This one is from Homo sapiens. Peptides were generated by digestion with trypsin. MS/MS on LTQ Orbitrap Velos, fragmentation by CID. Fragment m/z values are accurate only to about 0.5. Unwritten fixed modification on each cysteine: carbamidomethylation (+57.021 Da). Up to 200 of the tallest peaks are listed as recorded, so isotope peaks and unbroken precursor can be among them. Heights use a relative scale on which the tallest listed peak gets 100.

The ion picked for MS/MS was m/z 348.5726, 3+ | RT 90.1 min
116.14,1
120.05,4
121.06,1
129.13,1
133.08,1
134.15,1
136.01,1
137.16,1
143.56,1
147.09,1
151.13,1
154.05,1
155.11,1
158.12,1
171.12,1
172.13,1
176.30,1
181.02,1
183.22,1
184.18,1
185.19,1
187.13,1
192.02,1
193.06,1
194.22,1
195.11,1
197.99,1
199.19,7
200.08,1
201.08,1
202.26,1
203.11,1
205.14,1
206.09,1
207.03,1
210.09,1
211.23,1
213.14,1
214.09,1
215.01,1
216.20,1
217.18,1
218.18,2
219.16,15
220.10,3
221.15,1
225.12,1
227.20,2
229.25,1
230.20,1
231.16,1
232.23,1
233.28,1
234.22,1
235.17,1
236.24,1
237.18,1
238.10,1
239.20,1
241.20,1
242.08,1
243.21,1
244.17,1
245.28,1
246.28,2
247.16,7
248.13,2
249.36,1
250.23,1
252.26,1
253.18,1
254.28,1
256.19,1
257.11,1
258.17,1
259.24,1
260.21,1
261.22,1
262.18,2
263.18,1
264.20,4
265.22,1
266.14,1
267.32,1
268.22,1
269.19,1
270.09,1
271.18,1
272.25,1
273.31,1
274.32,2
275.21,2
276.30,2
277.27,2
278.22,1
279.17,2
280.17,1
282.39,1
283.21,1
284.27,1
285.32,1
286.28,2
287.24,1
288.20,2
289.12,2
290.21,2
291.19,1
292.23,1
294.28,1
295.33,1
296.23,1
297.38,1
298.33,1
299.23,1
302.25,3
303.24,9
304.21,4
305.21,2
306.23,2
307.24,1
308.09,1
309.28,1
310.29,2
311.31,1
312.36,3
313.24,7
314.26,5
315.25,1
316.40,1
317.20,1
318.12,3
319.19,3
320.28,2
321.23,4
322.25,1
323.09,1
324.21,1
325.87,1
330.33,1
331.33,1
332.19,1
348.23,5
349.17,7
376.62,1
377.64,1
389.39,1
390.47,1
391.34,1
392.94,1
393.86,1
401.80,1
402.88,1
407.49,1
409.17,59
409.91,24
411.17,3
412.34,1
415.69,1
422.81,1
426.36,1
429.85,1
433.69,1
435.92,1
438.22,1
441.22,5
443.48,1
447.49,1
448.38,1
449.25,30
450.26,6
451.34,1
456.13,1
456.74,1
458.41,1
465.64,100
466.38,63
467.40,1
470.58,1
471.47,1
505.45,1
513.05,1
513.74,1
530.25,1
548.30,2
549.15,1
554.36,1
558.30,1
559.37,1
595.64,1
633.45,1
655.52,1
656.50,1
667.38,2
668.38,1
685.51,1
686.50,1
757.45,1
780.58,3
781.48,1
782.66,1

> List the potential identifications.
IIR[Label:13C(6)]PFFLK[Label:2H(4)]
How sure: fairly high, 95%
Not ruled out: none

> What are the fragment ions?
120.05: immonium F; 199.19: a2; 227.20: b2; 247.16: y2-NH3; 264.20: y2; 409.17: y6(2+); 411.17: y3; 412.34: y3 iso1; 465.64: y7(2+); 780.58: b6; 781.48: b6 iso1

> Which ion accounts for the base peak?
For m/z 465.64, the assignment is y7(2+): the last 7 residues (IRPFFLK), charge 2+.

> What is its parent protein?
Receptor expression-enhancing protein 5 (REEP5, Q00765), residues 140 to 147.

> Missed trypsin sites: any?
No site was missed.

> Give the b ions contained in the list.
b2 and b6.